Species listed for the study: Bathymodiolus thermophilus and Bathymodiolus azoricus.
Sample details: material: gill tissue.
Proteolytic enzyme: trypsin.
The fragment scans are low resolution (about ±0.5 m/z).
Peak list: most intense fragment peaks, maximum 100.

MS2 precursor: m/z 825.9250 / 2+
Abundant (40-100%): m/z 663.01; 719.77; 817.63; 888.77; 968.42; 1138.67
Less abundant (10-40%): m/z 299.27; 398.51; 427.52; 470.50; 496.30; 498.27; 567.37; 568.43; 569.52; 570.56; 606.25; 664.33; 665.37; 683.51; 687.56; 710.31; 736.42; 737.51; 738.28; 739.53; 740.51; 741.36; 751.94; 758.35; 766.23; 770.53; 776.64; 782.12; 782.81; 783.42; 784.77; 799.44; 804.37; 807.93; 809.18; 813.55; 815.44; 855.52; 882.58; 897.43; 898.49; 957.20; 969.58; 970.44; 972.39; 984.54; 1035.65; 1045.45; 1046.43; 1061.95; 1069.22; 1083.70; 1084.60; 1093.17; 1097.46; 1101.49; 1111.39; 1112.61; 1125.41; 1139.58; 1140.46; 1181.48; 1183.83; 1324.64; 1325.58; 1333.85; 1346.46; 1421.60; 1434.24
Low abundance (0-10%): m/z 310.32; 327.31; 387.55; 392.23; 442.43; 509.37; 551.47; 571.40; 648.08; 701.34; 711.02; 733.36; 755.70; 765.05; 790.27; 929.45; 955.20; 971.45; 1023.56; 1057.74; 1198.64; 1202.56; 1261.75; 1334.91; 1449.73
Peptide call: NVIWGIAQYTDATAK 0.98
Calculated mass: 1649.8413 Da; Mass error: -3.6 ppm; Matched intensity: 33%; Bonds covered: 8 of 14; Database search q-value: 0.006; Observed mass: 1649.835 Da; Order taken from the database: N1-V2, G5-I6, T10-D11, A12-K15
Annotated peaks:
- a_3, 299.27
- b_3-NH3, 310.32
- b_3, 327.31
- b_4-NH3, 496.30
- y_6, 606.25
- y_12(2+), 663.01
- b_6-H2O, 665.37
- b_6, 683.51
- y_13(2+), 719.77
- b_7-H2O, 736.42
- b_8, 882.58
- y_8, 897.43
- y_9, 968.42
- y_9 M+1, 969.58
- b_9, 1045.45
- b_9 M+1, 1046.43
- y_11, 1138.67
- y_11 M+1, 1139.58
- b_11, 1261.75
- y_12, 1324.64
- y_12 M+1, 1325.58